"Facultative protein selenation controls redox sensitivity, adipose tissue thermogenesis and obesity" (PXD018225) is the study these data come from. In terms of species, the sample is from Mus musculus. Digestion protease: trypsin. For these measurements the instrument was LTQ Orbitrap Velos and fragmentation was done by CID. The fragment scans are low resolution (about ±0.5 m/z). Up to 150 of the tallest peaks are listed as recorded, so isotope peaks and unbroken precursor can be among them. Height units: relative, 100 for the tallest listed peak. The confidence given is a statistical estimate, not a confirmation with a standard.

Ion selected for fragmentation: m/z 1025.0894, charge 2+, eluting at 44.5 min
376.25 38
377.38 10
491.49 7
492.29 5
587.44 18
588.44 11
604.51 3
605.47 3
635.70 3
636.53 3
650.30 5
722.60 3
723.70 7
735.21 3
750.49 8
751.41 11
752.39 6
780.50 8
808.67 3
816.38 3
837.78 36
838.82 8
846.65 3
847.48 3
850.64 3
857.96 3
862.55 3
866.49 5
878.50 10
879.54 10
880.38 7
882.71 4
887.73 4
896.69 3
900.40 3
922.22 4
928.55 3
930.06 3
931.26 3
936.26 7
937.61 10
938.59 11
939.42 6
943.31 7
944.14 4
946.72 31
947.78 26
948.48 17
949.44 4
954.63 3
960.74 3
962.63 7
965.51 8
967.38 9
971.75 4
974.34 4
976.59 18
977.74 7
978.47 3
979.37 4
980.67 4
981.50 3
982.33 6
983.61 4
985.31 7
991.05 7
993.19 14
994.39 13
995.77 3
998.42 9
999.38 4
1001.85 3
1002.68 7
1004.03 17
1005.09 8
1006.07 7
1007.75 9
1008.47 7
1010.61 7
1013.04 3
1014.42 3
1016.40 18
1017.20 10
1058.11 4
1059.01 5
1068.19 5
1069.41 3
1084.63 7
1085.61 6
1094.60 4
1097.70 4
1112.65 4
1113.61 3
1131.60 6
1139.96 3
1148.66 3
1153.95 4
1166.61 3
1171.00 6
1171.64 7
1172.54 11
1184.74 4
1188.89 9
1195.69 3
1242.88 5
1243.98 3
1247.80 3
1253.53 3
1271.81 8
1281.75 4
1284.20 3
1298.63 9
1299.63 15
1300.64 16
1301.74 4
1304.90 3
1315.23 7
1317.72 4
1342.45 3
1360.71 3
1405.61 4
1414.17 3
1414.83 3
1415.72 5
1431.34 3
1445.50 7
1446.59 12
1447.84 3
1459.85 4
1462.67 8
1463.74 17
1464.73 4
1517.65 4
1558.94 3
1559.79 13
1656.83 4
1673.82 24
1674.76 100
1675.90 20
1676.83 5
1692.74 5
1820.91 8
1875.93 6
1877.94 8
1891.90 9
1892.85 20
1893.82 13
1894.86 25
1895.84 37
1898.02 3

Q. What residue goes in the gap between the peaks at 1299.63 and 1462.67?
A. gap=163.04; residue=tyrosine (Y); residue mass=163.06

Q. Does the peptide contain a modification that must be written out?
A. Yes, list a TMT 6/10/11-plex tag on the N-terminus, a TMT 6/10/11-plex tag on K1 and a TMT 6/10/11-plex tag on K12.

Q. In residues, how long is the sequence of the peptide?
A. The peptide has 12 residues.

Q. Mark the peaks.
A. 376.25 -> y1 +K(tmt), 751.41 -> y4 +FID, 1171.64 -> y8, 1299.63 -> y10 +GA, 1462.67 -> y11 +Y, 587.44 -> b1 +(tmt)-K(tmt), 750.49 -> b2 +Y, 878.50 -> b4 +GA, 965.51 -> b5 +S, 1112.65 -> b6 +F, 1298.63 -> b8 +GE, 1558.94 -> b10 +FI, 1673.82 -> b11 +D, 837.78 -> b11++, 948.48 -> b5-NH3, 1094.60 -> b6-H2O, 1656.83 -> b11-NH3, 937.61 -> y6 or a5, 377.38 -> y1 13C, 752.39 -> y4 13C, 949.44 -> b5-NH3 13C, 1113.61 -> b6 13C

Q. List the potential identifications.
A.
  (tmt)-K(tmt)YGASFGEFIDK(tmt) - confident, 99%